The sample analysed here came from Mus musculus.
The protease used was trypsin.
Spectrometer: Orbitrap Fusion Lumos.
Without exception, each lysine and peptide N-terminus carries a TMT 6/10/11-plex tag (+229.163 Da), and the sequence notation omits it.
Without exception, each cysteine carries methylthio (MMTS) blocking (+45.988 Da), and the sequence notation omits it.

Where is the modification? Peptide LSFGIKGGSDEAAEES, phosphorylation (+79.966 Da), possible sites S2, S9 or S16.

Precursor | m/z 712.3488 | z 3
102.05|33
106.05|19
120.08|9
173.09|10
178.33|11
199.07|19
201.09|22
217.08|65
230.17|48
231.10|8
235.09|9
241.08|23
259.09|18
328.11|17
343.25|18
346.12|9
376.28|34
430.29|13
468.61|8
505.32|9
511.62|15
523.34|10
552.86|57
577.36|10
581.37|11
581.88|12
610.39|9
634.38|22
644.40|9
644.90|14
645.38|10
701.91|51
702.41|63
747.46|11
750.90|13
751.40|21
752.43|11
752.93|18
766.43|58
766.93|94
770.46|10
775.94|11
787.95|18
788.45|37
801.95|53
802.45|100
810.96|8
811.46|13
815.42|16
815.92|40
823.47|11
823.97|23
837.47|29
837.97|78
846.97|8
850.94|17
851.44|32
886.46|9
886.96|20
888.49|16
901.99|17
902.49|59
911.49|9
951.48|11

A modification at S9 accounts for b(2) at 430.29, b(6)++ at 552.86 and b(4) at 634.38, whereas one at S2 does not. The evidence from y(1) at 106.05, b(11)++ at 815.42 and b(12)++ at 850.94 fits S9 and not S16. Site assignment: S9 (LSFGIKGGS(ph)DEAAEES).

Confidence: 0.99
Explained peaks: y(1) at 106.05 | y(2) at 235.09 | b(1) at 343.25 | b(2) at 430.29 | b(3) at 577.36 | b(4) at 634.38 | b(5) at 747.46 | b(6)++ at 552.86 | b(7)++ at 581.37 | b(10)++ at 750.90 | b(11)++ at 815.42 | b(12)++ at 850.94 | b(13)++ at 886.46 | y(2)-H2O at 217.08 | y(3)-H2O at 346.12 | b(9)-H3PO4++ at 644.40 | b(10)-H3PO4++ at 701.91 | b(11)-H3PO4++ at 766.43 | b(12)-H3PO4++ at 801.95 | b(13)-H3PO4++ at 837.47 | b(14)-H3PO4++ at 901.99 | imm E at 102.05 | imm F at 120.08 | tag ion at 230.17 | b(7)++ 13C at 581.88 | b(9)-H3PO4++ 13C at 644.90 | b(10)-H3PO4++ 13C at 702.41 | b(10)++ 13C at 751.40 | b(11)-H3PO4++ 13C at 766.93 | b(12)-H3PO4++ 13C at 802.45 | b(12)++ 13C at 851.44